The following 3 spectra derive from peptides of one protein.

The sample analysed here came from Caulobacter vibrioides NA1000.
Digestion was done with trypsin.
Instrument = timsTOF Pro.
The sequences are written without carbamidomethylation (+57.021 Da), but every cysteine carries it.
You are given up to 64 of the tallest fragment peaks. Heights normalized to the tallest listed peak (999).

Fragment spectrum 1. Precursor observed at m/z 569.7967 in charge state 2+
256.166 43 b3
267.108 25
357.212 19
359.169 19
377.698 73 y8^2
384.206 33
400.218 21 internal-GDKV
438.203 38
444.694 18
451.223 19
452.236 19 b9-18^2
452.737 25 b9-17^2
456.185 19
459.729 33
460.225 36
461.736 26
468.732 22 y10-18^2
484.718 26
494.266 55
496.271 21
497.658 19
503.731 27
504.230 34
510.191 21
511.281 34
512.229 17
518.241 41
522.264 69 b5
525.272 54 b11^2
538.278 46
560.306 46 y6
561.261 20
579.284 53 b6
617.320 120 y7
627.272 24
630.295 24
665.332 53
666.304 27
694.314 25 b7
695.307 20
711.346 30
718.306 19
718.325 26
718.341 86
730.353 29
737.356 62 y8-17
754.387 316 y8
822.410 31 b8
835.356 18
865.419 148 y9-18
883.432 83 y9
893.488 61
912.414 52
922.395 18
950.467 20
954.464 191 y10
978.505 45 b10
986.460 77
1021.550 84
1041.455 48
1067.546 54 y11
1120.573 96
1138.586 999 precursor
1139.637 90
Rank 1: ALAEHGDKVGAA - 99%

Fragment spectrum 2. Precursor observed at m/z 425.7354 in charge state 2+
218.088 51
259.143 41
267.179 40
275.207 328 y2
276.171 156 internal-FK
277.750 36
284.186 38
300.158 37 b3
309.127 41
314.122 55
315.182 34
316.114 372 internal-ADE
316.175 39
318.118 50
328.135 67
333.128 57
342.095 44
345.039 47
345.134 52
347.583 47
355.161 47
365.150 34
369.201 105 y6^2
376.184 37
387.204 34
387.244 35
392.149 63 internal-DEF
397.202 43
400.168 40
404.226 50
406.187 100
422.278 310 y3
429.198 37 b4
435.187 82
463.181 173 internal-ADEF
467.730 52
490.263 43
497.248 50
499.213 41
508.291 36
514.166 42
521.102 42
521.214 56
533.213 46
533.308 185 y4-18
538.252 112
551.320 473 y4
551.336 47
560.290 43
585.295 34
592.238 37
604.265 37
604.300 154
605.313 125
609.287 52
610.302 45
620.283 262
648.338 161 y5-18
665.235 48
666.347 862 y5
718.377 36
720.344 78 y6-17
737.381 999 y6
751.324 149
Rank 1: LADEFKK - 98%

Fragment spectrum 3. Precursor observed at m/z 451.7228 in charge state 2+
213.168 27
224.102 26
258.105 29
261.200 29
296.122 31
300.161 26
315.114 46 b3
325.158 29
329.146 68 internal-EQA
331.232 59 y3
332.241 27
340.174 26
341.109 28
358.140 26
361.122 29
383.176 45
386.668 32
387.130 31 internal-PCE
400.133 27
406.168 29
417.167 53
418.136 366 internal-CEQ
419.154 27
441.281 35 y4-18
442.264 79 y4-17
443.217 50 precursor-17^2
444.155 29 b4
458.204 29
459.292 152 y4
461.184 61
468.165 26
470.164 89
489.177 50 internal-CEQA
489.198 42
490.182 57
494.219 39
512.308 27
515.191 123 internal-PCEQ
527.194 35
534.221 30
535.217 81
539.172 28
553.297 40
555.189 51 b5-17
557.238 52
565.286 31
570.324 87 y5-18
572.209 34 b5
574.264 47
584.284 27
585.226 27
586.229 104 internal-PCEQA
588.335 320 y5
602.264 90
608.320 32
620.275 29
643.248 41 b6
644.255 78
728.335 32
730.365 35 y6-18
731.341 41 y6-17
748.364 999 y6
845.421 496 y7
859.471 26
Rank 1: GPCEQALK - 99%

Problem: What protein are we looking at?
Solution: Chaperone protein DnaK (dnaK, P20442).

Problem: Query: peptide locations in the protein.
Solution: LADEFKK (235-241), GPCEQALK (313-320), ALAEHGDKVGAA (544-555).

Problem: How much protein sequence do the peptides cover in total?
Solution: They cover 27 of 631 residues (4%).